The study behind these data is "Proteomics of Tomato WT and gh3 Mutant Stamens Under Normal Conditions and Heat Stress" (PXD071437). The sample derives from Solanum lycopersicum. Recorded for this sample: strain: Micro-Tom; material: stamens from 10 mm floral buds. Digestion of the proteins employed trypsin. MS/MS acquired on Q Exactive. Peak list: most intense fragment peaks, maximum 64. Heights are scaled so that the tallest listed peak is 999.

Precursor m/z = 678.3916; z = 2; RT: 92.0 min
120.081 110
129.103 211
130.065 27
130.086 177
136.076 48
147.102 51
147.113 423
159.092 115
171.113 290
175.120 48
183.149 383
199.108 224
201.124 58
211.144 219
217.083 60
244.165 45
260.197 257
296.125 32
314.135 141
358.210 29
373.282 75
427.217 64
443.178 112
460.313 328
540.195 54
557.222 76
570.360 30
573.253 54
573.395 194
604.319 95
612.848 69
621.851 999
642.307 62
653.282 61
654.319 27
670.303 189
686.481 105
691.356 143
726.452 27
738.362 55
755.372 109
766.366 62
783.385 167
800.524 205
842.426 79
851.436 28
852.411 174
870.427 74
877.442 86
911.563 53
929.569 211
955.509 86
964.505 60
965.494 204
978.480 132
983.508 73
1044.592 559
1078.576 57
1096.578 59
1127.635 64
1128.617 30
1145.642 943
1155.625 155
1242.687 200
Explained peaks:
147.113 y1
260.197 y2
373.282 y3
460.313 y4
573.395 y5
686.481 y6
800.524 y7
929.569 y8
1044.592 y9
1145.642 y10
1242.687 y11
621.851 y11^2+
211.144 b2
427.217 b4
670.303 b6
783.385 b7
983.508 b9
1096.578 b10
129.103 y1-H2O
130.086 y1-NH3
911.563 y8-H2O
1127.635 y10-H2O
1128.617 y10-NH3
612.848 y11-H2O^2+
653.282 b6-NH3
766.366 b7-NH3
965.494 b9-H2O
1078.576 b10-H2O
183.149 a2
642.307 a6
955.509 a9
171.113 int(PT-CO)
199.108 int(PT)
201.124 int(LS)
217.083 int(TD)
296.125 int(PTD-H2O)
314.135 int(PTD)
443.178 int(PTDE)
557.222 int(PTDEN)
Peptide call: LPTDENLLSLIK, 0.99
PTMs: none
Error: -1.6 ppm
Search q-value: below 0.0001
Precursor neutral mass: 1354.769 Da
Order not shown by the fragments: none